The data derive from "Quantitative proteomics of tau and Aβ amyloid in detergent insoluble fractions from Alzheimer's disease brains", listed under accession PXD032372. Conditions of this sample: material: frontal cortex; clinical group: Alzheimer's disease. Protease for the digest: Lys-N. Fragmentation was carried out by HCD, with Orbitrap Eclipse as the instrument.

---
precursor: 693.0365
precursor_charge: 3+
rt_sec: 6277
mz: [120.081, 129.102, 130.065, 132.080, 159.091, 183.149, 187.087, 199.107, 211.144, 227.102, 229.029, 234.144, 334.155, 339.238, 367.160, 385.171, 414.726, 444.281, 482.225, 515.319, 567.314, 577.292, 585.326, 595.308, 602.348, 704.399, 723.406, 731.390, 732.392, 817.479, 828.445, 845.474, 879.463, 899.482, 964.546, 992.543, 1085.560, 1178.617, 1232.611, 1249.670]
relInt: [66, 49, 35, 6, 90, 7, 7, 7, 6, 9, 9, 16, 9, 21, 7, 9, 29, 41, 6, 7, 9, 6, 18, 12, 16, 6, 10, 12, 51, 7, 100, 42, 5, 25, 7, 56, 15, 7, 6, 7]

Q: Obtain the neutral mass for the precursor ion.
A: 2076.088 Da, found by subtracting 1.00728 from the m/z and multiplying the difference by 3.

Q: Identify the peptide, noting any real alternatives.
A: KEDLVFIFWAPESAPLKS
Certainty: near certain, 99%

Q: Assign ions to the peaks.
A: 120.08 -> imm. F, 159.09 -> imm. W, 183.15 -> PL-CO internal, 187.09 -> b3(2+), 199.11 -> PE-CO internal, 211.14 -> PL internal, 227.10 -> PE internal, 234.14 -> y2, 334.16 -> FW internal, 339.24 -> PLK internal, 385.17 -> APES internal, 414.73 -> y8(2+), 444.28 -> y4, 482.23 -> PESAP internal, 515.32 -> y5, 567.31 -> b5-H2O, 585.33 -> b5, 595.31 -> PESAPL internal, 602.35 -> y6, 704.40 -> a6, 731.39 -> y7, 732.39 -> b6, 817.48 -> a7, 828.45 -> y8, 845.47 -> b7, 899.48 -> y9, 964.55 -> a8, 992.54 -> b8, 1085.56 -> y10, 1178.62 -> b9, 1249.67 -> b10

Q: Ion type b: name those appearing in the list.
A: b3, b5, b6, b7, b8, b9 and b10.

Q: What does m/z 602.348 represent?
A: That peak, m/z 602.348, is y6: the last 6 residues (SAPLKS), charge 1+.